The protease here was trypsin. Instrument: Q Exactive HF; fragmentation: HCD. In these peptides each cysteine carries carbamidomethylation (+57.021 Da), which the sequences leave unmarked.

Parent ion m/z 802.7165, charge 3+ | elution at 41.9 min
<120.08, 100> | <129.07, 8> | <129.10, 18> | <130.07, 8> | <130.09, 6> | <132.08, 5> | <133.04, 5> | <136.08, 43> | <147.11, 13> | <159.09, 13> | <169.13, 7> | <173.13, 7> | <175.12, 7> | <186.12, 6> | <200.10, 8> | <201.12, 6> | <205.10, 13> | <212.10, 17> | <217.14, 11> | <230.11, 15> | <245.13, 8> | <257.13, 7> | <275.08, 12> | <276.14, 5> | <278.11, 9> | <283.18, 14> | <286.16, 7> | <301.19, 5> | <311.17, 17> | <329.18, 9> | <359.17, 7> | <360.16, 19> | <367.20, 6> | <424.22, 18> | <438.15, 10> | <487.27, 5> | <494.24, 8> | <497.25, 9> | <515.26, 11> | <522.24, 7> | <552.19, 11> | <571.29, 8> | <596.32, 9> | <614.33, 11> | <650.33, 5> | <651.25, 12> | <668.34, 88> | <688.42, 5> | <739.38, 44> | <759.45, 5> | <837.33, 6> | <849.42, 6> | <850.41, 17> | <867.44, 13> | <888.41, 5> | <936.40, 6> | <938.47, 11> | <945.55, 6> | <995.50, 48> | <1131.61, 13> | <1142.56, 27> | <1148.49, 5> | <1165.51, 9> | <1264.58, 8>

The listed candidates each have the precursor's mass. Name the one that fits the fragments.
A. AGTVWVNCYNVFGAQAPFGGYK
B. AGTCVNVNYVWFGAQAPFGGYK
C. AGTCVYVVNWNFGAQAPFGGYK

It's A: AGTVWVNCYNVFGAQAPFGGYK. Matches among the b and y ions: 18 for A, 13 for B and 14 for C.

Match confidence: 0.99
Fragment matches: 120.08 is immonium F, 668.34 is y6, 995.50 is y10, 739.38 is y7, 136.08 is immonium Y, 1142.56 is y11, 424.22 is y4, 129.10 is y1-H2O, 311.17 is b4-H2O, 850.41 is y8-NH3, 212.10 is b3-H2O, 230.11 is b3, 159.09 is immonium W, 147.11 is y1, 867.44 is y8, 205.10 is int FG, 275.08 is int NC, 217.14 is int PF-CO, 515.26 is b5, 938.47 is y9, 614.33 is b6, 552.19 is int NCYN, 438.15 is int NCY, 278.11 is int YN, 1165.51 is b10, 497.25 is b5-H2O, 329.18 is b4, 596.32 is b6-H2O, 571.29 is y5, 200.10 is int AQ, 129.07 is b2, 245.13 is int PF, 1264.58 is b11, 257.13 is int GAQ, 286.16 is int VW, 359.17 is int PFGG, 173.13 is int TV-CO, 522.24 is int PFGGY, 130.09 is y1-NH3, 201.12 is int TV, 367.20 is y3, 487.27 is a5, 301.19 is a4, 888.41 is b8, 1148.49 is b10-NH3, 276.14 is int FGA, 133.04 is immonium C(cam)